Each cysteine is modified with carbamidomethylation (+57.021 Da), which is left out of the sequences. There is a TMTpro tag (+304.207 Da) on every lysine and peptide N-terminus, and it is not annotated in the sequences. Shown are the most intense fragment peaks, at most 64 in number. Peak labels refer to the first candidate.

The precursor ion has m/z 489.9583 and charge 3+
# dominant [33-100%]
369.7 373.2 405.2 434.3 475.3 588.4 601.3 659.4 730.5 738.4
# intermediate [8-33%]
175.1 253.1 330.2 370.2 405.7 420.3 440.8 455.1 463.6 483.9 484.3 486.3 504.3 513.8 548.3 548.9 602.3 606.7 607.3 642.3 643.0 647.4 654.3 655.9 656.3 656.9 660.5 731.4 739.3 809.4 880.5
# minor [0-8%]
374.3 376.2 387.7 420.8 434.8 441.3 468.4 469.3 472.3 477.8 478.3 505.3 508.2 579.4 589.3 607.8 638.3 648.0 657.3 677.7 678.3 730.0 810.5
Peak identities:
* 175.1 = y1 +R
* 373.2 = y3 +PT
* 486.3 = y4 +L
* 601.3 = y5 +D
* 738.4 = y6 +H
* 369.7 = y6^2
* 809.4 = y7 +A
* 405.2 = y7^2
* 880.5 = y8 +A
* 440.8 = y8^2
* 376.2 = b1 +A
* 475.3 = b2 +V
* 588.4 = b3 +L
* 659.4 = b4 +A
* 730.5 = b5 +A
* 434.3 = b6^2 +H
* 548.3 = b8^2 +DL
* 647.4 = b10^2 +PT
* 468.4 = y4-H2O
* 469.3 = y4-NH3
* 638.3 = b10-H2O^2
* 483.9 = precursor-H2O^3
* 374.3 = y3 iso1
* 589.3 = b3 iso1
* 602.3 = y5 iso1
* 660.5 = b4 iso1
* 731.4 = b5 iso1
* 739.3 = y6 iso1
* 810.5 = y7 iso1
Suggested sequence: AVLAAHDLPTR - 99%
Elemental formula: C59[13C]7H111N17[15N]2O18
Theoretical neutral mass: 1466.8530 Da
Order not shown by the fragments: P9-T10

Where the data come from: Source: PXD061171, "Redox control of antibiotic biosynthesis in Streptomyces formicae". Organism(s): Streptomyces formicae. Experimental condition: material: whole-cell biomass; medium: SFM agar; time: 5 days growth. The peptides come from proteins digested with trypsin. Instrument = Orbitrap Eclipse; fragmentation = CID. Fragment tolerance: 0.5 m/z.